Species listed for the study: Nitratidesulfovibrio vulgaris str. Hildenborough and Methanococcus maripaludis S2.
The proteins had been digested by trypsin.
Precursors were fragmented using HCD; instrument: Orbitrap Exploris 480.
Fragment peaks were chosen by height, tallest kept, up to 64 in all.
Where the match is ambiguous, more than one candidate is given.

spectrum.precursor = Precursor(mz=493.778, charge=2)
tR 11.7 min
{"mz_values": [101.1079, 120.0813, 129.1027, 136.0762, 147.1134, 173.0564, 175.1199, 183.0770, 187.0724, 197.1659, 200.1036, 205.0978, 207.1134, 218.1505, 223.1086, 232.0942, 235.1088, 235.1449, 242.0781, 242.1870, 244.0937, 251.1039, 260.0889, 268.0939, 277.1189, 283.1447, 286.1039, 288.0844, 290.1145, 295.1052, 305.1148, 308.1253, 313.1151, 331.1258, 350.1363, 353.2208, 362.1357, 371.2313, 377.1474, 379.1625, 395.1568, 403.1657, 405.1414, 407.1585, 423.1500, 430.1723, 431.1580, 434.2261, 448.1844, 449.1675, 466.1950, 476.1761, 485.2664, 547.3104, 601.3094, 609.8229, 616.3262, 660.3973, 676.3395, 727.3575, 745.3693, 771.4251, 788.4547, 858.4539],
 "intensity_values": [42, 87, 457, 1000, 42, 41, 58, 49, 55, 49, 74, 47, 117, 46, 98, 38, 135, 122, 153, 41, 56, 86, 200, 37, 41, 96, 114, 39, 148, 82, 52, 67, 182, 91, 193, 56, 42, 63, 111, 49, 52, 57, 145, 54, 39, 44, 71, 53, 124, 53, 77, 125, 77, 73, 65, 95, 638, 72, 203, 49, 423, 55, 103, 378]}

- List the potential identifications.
  KLEPVNMR, probability 0.99

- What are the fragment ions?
  y5 at 616.3262, y6 at 745.3693, y7 at 858.4539, precursor-NH3++ at 485.2664, b3 at 371.2313, y1 at 175.1199, b3-H2O at 353.2208, y6-H2O at 727.3575, a1 at 101.1079, b2 at 242.1870
Probable second peptide in the scan: AQQIITDAK [z=2] - y1 at 147.1134, b2 at 200.1036, y2 at 218.1505, y4 at 434.2261, y5 at 547.3104, y6 at 660.3973, y7 at 788.4547